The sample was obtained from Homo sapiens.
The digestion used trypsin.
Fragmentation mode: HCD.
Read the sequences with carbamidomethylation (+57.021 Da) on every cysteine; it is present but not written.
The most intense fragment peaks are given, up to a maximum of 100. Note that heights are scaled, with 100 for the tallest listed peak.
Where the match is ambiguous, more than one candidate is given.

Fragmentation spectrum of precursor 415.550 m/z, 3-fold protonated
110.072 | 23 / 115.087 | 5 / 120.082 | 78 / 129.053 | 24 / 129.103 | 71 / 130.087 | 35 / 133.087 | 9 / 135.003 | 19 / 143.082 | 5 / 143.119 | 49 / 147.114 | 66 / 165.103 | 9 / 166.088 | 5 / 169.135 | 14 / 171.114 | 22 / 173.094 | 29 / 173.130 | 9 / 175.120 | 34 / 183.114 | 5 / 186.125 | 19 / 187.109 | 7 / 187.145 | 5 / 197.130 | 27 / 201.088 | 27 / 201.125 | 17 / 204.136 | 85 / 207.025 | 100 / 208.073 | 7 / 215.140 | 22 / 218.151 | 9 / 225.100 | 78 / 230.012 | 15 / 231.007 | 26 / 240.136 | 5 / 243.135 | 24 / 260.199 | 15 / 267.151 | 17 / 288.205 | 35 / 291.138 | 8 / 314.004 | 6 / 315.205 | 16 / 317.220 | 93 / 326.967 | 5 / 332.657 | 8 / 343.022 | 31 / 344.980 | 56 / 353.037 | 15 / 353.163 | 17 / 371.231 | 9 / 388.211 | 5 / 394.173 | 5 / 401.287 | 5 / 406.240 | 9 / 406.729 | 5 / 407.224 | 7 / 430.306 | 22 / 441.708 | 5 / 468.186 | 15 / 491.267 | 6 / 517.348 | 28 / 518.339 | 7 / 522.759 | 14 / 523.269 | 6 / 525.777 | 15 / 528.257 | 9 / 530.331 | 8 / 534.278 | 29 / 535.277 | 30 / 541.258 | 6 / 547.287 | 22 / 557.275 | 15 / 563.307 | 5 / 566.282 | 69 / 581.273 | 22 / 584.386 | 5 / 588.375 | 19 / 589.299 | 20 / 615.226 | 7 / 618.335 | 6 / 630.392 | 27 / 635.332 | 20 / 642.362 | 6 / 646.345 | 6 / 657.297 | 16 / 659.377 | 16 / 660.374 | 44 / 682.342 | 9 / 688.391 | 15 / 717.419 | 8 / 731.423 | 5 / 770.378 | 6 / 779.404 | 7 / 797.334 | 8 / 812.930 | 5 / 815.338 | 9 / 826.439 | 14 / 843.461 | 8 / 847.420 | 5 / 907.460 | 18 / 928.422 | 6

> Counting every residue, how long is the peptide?
Its length is 11 residues.

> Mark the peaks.
immonium H: 110.072
y1-H2O: 129.103
y1-NH3: 130.087
y1: 147.114
a2: 173.130
b2-H2O: 183.114
y2-H2O: 186.125
y2-NH3: 187.109
b2: 201.125
y2: 204.136
b5++: 291.138
y3: 317.220
int(SLLG): 371.231
y4: 430.306
int(SHQD): 468.186
y9++: 522.759
y10-CH4SO++: 534.278
b10-NH3++: 541.258
y10-H2O++: 557.275
y10++: 566.282
b5: 581.273
y7: 779.404
b7-H2O: 797.334
b7: 815.338
y8-CH4SO: 843.461
y8: 907.460
b8: 928.422

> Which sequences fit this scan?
{"ISHQDM(+15.99)SLLGK": "99%"}

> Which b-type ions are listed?
b2, b5, b7 and b8.

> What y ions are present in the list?
y1, y2, y3, y4, y7, y8, y9 and y10.